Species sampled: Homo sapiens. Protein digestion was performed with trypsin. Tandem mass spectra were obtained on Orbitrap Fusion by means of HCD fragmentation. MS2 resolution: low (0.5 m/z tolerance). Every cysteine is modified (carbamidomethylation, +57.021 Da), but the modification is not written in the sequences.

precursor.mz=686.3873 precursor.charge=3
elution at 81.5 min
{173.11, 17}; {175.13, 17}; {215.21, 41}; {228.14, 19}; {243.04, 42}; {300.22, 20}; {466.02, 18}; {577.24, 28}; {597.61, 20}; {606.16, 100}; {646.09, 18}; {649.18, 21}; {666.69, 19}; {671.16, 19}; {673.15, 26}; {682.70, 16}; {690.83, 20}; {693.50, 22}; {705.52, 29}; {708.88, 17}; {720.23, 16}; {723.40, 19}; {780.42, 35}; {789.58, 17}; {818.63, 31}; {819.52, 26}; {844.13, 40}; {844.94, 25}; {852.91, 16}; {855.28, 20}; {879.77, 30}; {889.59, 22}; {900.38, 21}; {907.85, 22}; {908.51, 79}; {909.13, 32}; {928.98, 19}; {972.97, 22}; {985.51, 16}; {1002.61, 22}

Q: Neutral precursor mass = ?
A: From (m/z − 1.00728) × 3 we get 2056.140 Da.

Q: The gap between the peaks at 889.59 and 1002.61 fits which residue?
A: Between the peaks lies a gap of 113.02, matching leucine or isoleucine (L/I), for which the residue mass is 113.08.

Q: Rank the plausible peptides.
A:
- LEGAEINKSLLALKECIR, 99%

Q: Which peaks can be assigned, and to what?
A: {"175.13": "y1", "577.24": "y4", "705.52": "y5", "818.63": "y6", "889.59": "y7", "1002.61": "y8", "723.40": "y12++", "844.13": "y14++", "879.77": "y15++", "606.16": "y16+++", "972.97": "y17++", "243.04": "b2", "300.22": "b3", "985.51": "y8-NH3", "215.21": "a2"}

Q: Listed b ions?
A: b2 and b3.

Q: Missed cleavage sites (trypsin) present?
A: missed=2; after K8 and K14.

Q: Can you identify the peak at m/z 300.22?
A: The ion at m/z 300.22 is b3, corresponding to the first 3 residues (LEG), charge 1+.